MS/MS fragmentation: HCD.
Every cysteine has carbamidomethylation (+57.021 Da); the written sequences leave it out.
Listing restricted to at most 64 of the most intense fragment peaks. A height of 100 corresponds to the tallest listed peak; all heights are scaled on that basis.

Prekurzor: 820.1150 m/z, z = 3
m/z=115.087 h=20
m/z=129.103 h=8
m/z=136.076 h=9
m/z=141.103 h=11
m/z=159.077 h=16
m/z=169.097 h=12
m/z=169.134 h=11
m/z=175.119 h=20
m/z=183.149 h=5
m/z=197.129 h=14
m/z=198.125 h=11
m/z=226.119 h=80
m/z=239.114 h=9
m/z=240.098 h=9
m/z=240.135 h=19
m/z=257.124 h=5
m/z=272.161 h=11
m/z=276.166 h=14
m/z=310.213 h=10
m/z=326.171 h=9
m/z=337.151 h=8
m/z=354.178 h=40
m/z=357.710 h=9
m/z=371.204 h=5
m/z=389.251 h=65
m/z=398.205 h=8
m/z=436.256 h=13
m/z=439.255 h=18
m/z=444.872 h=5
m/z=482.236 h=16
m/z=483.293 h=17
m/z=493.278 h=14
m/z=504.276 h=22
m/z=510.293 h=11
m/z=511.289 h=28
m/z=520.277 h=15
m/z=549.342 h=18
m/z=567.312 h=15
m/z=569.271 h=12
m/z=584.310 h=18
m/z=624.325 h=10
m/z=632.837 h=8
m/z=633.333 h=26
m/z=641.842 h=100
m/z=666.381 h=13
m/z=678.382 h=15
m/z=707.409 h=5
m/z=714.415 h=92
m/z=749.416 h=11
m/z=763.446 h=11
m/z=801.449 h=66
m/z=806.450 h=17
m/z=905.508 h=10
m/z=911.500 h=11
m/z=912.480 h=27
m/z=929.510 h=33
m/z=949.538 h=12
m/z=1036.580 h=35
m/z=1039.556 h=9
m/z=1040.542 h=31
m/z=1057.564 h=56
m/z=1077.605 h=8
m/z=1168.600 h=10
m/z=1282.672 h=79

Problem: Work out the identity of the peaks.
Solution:
175.119  y1+
276.166  y2+
389.251  y3+
504.276  y4+
714.415  y6+
357.710  y6++
801.449  y7+
929.510  y8+
1057.564  y9+
1282.672  y11+
641.842  y11++
159.077  b2+
272.161  b3+
511.289  b6+
707.409  b8+
949.538  b10+
1077.605  b12+
911.500  y8-H2O+
912.480  y8-NH3+
1039.556  y9-H2O+
1040.542  y9-NH3+
520.277  y9-H2O++
1168.600  y10-NH3+
584.310  y10-H2O++
632.837  y11-H2O++
633.333  y11-NH3++
493.278  b6-H2O+
483.293  a6+
141.103  int. PA-CO
169.097  int. PA
169.134  int. PV-CO
197.129  int. PV
198.125  int. PQ-CO
226.119  int. PQ
240.135  int. PAA
257.124  int. QQ
310.213  int. PVL
326.171  int. PLD
354.178  int. PQQ
436.256  int. PAAPV
439.255  int. PVLE
482.236  int. PQQQ
510.293  int. PVLEA
549.342  int. PAAPVL
567.312  int. PVLEAG
569.271  int. PQQQS

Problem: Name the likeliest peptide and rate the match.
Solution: TGLPAAPVLEAGVPQQQSPLDLTR
Assignment confidence: 0.99

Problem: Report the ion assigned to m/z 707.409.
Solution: The identity of the m/z 707.409 peak is b8+: the first 8 residues (TGLPAAPV), charge 1+.

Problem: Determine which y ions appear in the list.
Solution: y1, y2, y3, y4, y6, y7, y8, y9 and y11.

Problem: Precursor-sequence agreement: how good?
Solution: Theory gives m/z 820.1149; the error is then +0.2 ppm.

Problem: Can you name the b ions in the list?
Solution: b2, b3, b6, b8, b10 and b12.